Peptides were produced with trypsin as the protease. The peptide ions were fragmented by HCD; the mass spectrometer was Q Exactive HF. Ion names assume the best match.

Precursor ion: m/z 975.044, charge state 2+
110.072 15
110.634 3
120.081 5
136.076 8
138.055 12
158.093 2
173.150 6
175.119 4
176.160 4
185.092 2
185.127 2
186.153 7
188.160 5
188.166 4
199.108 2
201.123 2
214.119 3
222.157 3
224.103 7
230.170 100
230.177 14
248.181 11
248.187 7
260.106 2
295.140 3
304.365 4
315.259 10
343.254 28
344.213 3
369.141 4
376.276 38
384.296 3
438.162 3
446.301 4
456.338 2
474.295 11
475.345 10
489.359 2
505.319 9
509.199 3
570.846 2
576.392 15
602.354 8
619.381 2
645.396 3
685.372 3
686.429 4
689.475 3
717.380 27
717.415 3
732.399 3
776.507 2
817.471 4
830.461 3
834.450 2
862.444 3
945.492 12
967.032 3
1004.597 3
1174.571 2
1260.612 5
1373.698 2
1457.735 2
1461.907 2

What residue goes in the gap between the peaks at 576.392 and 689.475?
The distance between the peaks is 113.083, which fits the residue mass of leucine or isoleucine (L/I), 113.084.

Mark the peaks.
376.276 y1 +K(+229.16)
475.345 y2 +V
576.392 y3 +T
689.475 y4 +I
776.507 y5 +S
1004.597 y7 +NN
343.254 b1 +(+229.16)-L
474.295 b2 +M
602.354 b3 +Q
717.380 b4 +D
830.461 b5 +L
945.492 b6 +D
1260.612 b9 +NNS
1373.698 b10 +I
315.259 a1
446.301 a2
230.170 tag ion

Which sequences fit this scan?
* (+229.16)-LMQDLDNNSITVK(+229.16) - firm

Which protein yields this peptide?
Pericentriolar material 1 protein (PCM1, Q15154), residues 1689 to 1701.

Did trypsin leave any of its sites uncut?
Zero.

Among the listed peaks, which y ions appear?
y1, y2, y3, y4, y5 and y7.

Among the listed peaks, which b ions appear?
b1, b2, b3, b4, b5, b6, b9 and b10.